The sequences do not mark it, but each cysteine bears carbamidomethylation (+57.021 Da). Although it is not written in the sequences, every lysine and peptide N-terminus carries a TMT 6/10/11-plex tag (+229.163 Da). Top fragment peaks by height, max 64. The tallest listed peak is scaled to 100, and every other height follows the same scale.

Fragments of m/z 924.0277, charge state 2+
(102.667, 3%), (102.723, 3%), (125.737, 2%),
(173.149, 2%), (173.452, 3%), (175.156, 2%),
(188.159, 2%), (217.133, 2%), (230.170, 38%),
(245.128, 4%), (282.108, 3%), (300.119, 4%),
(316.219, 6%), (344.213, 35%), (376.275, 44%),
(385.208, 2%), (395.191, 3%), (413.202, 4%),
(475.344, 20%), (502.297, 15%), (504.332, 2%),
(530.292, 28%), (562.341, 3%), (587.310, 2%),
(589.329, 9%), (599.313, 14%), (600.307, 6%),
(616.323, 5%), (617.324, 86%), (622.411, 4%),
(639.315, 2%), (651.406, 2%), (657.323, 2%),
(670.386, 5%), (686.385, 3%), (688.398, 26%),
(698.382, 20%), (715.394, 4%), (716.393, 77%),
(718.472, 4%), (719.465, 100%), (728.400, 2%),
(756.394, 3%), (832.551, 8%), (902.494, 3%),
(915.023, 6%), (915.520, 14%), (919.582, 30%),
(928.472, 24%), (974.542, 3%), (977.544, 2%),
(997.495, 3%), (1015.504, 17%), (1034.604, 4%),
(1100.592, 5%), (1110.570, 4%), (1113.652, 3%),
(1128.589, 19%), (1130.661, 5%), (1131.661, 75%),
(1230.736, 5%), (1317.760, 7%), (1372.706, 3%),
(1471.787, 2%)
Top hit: NWSVPDSLPFVK
Match confidence: 0.99
Other candidates: nothing close
Modifications: only the fixed ones
Formula: C82[13C]8H137N17[15N]2O22
Precursor mass error: +0.7 ppm
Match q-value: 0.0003
Peak identities:
  217.133 internal PF-CO
  230.170 cleaved tag
  245.128 internal PF
  282.108 internal PDS-H2O
  300.119 internal PDS
  316.219 a1
  344.213 b1
  376.275 y1
  413.202 internal PDSL
  475.344 y2
  502.297 a2
  530.292 b2
  589.329 a3
  599.313 b3-H2O
  617.324 b3
  622.411 y3
  657.323 internal PDSLPF
  688.398 a4
  698.382 b4-H2O
  716.393 b4
  719.465 y4
  832.551 y5
  915.023 parent-H2O(2+)
  915.520 parent-NH3(2+)
  919.582 y6
  928.472 b6
  997.495 b7-H2O
  1015.504 b7
  1034.604 y7
  1100.592 a8
  1110.570 b8-H2O
  1113.652 y8-H2O
  1128.589 b8
  1131.661 y8
  1230.736 y9
  1317.760 y10
  1372.706 b10
  1471.787 b11

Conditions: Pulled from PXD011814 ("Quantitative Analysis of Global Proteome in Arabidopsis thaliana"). The material is from Arabidopsis thaliana. Experimental condition: material: seedling. Peptides were generated by digestion with trypsin. Instrument: Q Exactive; fragmentation: HCD.